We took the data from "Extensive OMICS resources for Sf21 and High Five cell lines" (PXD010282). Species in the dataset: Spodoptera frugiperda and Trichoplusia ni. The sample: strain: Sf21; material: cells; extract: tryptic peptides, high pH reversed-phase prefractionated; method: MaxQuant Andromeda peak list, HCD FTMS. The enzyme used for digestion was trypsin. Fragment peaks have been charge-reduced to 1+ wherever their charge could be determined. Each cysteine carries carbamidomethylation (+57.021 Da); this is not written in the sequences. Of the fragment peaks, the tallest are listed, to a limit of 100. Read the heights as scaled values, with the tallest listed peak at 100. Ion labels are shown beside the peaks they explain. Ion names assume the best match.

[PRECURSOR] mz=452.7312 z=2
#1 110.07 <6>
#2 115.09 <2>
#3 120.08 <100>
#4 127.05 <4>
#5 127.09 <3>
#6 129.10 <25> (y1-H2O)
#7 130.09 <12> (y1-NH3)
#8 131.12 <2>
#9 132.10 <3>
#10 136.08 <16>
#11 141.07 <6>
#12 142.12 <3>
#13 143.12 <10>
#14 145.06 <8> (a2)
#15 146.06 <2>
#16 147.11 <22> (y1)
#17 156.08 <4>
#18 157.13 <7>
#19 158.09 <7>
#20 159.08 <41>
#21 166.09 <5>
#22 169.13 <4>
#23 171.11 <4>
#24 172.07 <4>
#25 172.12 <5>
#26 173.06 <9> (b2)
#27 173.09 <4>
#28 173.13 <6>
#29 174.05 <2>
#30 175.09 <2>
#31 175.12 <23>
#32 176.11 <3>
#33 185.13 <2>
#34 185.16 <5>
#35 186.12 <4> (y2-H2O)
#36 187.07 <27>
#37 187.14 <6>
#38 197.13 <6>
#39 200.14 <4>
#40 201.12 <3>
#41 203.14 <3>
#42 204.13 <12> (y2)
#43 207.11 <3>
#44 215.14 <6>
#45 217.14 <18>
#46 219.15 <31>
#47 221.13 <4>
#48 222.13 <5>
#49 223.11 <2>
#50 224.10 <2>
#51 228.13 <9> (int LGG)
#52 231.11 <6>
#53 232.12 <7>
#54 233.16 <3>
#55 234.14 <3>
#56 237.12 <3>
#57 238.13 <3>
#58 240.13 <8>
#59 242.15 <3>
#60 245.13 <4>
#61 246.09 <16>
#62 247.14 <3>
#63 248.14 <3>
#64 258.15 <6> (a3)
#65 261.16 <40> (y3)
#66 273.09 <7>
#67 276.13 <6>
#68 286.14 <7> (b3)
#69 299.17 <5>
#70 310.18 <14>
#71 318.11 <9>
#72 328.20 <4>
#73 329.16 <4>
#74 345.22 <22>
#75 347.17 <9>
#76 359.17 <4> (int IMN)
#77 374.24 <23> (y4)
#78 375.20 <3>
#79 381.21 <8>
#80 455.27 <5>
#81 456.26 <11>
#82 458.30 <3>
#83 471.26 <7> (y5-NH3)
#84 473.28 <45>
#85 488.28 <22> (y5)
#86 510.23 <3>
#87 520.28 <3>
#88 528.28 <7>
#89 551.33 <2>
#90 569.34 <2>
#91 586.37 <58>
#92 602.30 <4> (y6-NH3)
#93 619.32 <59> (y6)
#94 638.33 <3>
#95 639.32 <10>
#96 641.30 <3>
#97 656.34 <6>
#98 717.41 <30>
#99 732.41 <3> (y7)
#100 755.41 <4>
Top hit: DGIMNLGGK [99%]
Modifications: none; Chemical formula: C37H65N11O13S; Precursor error: -0.6 ppm; Matched intensity: 27%; Backbone bonds with an ion: 7 of 8; Observed mass: 903.448 Da